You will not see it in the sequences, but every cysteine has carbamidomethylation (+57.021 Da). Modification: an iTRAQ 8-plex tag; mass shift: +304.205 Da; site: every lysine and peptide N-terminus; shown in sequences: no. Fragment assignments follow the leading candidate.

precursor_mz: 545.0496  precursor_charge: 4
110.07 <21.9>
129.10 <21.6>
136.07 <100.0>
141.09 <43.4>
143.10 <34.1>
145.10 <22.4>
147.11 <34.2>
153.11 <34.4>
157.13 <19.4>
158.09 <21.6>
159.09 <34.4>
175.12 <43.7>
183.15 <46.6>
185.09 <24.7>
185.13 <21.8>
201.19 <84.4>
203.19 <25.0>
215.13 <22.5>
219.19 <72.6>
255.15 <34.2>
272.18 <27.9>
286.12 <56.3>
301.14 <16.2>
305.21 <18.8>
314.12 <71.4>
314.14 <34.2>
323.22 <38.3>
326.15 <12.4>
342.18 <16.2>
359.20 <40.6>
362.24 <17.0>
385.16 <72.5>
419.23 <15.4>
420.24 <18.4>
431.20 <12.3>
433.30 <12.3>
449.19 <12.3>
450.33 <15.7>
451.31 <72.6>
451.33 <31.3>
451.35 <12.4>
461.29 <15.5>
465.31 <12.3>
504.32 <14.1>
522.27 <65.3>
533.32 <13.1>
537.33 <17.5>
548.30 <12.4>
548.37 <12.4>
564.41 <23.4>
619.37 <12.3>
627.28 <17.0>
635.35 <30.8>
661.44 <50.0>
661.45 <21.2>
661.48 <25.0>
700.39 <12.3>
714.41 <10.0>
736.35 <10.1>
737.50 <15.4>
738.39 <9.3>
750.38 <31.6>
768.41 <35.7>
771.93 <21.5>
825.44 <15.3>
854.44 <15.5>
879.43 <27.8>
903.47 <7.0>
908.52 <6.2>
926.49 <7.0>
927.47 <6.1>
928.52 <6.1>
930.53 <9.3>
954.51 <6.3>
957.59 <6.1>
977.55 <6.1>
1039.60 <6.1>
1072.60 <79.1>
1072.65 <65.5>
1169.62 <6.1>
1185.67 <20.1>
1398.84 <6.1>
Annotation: 136.07 = imm. Y, 1072.60 = b4, 522.27 = y4, 175.12 = y1, 359.20 = y3, 255.15 = y2-NH3, 750.38 = y6, 635.35 = y5, 272.18 = y2, 879.43 = y7, 158.09 = y1-NH3, 771.93 = b8^2, 305.21 = tag ion, 342.18 = y3-NH3, 737.50 = b1, 957.59 = b3
Proposed peptide: KGYDIIEDLYSPR
Estimated confidence: secure, 99%
Calculated monoisotopic mass: 2176.1989 Da
Cleavages seen: 10 of 12
Observed mass: 2176.169 Da
Residues the ladder does not order: G2-Y3

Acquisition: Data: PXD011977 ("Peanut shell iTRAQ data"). Organism(s): Arachis hypogaea. Sample conditions: run type: fraction series; material: shell; extract: high-pH reversed-phase peptide fraction; itraq channels: mixed treatment conditions. The protease here was trypsin. Data were collected on TripleTOF 5600.